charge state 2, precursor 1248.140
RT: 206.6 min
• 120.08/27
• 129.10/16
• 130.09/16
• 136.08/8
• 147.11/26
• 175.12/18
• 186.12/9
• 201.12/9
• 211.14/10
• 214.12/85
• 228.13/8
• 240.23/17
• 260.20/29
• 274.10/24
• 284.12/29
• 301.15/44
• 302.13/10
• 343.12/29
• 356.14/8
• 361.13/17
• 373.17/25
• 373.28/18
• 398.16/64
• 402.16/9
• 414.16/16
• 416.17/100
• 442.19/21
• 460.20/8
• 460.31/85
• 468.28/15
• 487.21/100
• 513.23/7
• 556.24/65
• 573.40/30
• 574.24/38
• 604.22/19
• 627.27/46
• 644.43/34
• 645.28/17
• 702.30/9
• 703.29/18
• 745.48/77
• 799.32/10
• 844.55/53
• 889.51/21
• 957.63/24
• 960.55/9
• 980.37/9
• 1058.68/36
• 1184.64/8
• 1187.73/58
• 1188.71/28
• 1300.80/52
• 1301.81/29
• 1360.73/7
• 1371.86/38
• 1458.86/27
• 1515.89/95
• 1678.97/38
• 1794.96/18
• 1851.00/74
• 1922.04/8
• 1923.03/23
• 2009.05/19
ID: (carb)-AVSDASAGDYGSAIETLVTAISLIK - very high
PTMs: carbamylation on the N-terminus | Formula: C108H179N27O40 | Calculated mass: 2494.2803 Da | Bonds covered: 22 of 24 | Protein's organism: Homo sapiens | Residues whose order the peaks leave open: A1-V2, S12-A13
Annotated peaks: 147.11 [y1], 260.20 [y2], 373.28 [y3], 460.31 [y4], 573.40 [y5], 644.43 [y6], 745.48 [y7], 844.55 [y8], 957.63 [y9], 1058.68 [y10], 1187.73 [y11], 1300.80 [y12], 1458.86 [y14], 1515.89 [y15], 1678.97 [y16], 1851.00 [y18], 1922.04 [y19], 2009.05 [y20], 214.12 [b2], 301.15 [b3], 416.17 [b4], 487.21 [b5], 574.24 [b6], 645.28 [b7], 702.30 [b8], 129.10 [y1-H2O], 130.09 [y1-NH3], 398.16 [b4-H2O], 556.24 [b6-H2O], 627.27 [b7-H2O], 799.32 [b9-H2O], 186.12 [a2], 201.12 [internal-VT], 274.10 [internal-SDA], 284.12 [internal-VSD-H2O], 302.13 [internal-VSD], 361.13 [internal-SDAS], 373.17 [internal-VSDA], 136.08 [imm Y]

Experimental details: Species sampled: Homo sapiens. The enzyme used for digestion was trypsin. The spectra were recorded with HCD fragmentation.